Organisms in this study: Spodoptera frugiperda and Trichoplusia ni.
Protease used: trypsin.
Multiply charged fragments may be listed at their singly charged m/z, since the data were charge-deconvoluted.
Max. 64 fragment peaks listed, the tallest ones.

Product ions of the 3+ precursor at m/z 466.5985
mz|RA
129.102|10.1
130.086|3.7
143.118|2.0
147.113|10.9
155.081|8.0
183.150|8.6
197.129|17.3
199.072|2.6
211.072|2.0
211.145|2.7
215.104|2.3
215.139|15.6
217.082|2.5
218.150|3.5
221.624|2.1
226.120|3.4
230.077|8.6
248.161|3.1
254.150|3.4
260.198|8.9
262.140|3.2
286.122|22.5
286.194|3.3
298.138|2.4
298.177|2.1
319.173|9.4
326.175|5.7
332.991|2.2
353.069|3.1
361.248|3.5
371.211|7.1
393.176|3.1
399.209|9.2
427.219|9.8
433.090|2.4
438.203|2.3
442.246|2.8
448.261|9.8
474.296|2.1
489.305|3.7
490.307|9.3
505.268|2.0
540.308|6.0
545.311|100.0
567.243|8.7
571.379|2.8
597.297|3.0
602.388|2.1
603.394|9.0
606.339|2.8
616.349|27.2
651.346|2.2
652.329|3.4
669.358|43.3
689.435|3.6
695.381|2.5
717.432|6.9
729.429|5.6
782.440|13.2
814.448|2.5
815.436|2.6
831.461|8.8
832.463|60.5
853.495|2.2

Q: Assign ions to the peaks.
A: 147.113 = y1 +K, 260.198 = y2 +I, 448.261 = y4 +GM, 545.311 = y5 +P, 616.349 = y6 +A, 729.429 = y7 +L, 540.308 = b5, 669.358 = b6 +E, 782.440 = b7 +L, 129.102 = y1-H2O, 130.086 = y1-NH3, 226.120 = b2-NH3, 651.346 = b6-H2O, 652.329 = b6-NH3, 326.175 = b6-H2O^2, 155.081 = internal PG, 183.150 = internal PL-CO, 199.072 = internal SE-H2O, 211.145 = internal PL, 217.082 = internal SE, 286.122 = internal PGM, 298.177 = internal PLS, 399.209 = internal PGMI, 427.219 = internal PLSE

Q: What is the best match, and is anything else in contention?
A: NKPLSELAPGMIK (confidence 99%)